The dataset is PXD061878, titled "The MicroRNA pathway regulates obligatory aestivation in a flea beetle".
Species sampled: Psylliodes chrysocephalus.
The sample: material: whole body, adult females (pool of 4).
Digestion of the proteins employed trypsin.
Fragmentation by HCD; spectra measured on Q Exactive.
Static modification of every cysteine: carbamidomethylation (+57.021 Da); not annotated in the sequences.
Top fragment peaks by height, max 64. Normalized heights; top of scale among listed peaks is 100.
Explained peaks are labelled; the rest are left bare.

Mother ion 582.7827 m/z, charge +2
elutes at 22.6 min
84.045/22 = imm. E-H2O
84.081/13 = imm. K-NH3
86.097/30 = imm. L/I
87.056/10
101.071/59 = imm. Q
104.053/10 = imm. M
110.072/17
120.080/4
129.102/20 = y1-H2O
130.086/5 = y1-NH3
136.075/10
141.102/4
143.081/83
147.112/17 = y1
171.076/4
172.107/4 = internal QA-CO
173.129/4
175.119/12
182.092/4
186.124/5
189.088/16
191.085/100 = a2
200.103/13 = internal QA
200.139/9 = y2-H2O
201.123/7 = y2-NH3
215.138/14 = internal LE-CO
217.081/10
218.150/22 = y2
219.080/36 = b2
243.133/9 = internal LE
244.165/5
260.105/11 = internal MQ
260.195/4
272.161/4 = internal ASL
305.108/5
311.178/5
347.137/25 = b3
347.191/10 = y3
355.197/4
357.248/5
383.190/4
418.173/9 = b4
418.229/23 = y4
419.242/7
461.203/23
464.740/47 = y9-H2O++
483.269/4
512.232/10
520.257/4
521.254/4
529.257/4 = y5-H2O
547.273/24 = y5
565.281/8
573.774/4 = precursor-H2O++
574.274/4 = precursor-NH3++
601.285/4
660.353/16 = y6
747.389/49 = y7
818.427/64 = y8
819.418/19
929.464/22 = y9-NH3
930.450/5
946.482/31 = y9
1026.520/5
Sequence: SMQASLEAEAK
ID confidence: near certain
Mods: none | Precursor mass error: +1.4 ppm | Matched intensity: 71% | Cleavages seen: 9 of 10 | From protein: Myosin heavy chain, muscle (PSYICH_LOCUS1747, A0A9P0CBR1) | Residues: 1593-1603 | Species: Psylliodes chrysocephalus | Specificity: one end was not made by the enzyme